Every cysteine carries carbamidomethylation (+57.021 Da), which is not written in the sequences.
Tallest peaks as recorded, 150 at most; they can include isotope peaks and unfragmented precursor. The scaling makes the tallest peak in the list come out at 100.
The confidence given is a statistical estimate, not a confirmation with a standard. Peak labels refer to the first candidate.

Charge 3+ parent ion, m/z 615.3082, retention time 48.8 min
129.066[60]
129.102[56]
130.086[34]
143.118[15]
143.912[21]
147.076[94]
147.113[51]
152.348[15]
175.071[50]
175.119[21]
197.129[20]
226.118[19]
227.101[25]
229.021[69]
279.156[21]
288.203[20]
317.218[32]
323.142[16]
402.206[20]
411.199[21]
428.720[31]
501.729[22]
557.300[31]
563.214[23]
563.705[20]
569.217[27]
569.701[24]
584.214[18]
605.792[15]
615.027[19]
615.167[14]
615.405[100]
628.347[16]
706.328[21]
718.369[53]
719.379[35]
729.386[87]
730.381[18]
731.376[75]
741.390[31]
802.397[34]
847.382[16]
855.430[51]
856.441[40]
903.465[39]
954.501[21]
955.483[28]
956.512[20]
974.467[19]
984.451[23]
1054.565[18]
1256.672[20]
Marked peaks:
175.12	y1
279.16	y5^2
288.20	y2
501.73	b8^2
557.30	y5
628.35	y6
729.39	y7
Leading candidate: KLCPQCNTITAPGDLR (0.90)
Calculated mass: 1842.9080 Da | Mass error: -2.9 ppm | Explained intensity: 13% | Backbone bonds with an ion: 6 of 15 | Protein match: E3 ubiquitin-protein ligase RNF220 (RNF220, Q5VTB9) | Residues: 547-562 | Neutral mass: 1842.903 Da
Looks chimeric with: SSSSVHLM(ox)EPQTTVVHNATDGIK, 4+, precursor 614.30. Ions: y1 147.11, b2 175.07, y3 317.22, y7 718.37, y8 855.43, y9 954.50

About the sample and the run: Source organism: Homo sapiens. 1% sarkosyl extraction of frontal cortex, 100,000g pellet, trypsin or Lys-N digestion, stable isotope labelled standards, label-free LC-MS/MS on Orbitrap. Digest: trypsin. MS2 spectra: HCD, acquired on Orbitrap Eclipse.